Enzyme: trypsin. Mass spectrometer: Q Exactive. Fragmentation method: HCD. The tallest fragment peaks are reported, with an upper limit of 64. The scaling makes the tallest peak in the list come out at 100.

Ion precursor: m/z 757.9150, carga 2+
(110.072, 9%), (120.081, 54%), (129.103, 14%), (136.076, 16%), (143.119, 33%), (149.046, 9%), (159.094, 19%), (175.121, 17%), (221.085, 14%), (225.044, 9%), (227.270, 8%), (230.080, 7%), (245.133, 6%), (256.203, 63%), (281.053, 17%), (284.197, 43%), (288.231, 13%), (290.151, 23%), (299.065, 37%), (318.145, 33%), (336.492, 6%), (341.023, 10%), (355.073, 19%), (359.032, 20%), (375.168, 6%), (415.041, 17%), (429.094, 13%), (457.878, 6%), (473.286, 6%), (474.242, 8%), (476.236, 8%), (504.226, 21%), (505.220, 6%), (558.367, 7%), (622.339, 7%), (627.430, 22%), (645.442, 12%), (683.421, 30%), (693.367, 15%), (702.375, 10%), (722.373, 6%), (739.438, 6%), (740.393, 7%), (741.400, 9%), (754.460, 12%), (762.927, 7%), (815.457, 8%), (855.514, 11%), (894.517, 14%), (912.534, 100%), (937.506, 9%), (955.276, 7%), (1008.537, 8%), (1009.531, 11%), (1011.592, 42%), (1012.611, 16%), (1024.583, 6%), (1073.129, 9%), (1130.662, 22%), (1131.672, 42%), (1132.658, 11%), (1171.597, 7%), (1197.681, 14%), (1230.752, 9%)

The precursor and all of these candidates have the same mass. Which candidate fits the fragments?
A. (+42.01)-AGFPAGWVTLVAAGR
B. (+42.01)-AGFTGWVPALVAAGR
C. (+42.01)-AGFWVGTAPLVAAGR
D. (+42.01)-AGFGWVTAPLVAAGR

C fits best. How many b and y ions does each candidate match? 4 for A, 5 for B, 10 for C and 8 for D.

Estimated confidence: confident, 99%
Ions assigned: imm. F = 120.081, imm. W = 159.094, y1+ = 175.121, internal LVA = 284.197, a3+ = 290.151, b3+ = 318.145, y5+ = 473.286, b4+ = 504.226, y7+ = 683.421, y8+ = 754.460, y9+ = 855.514, y10-H2O+ = 894.517, y10+ = 912.534, y11+ = 1011.592, y12+ = 1197.681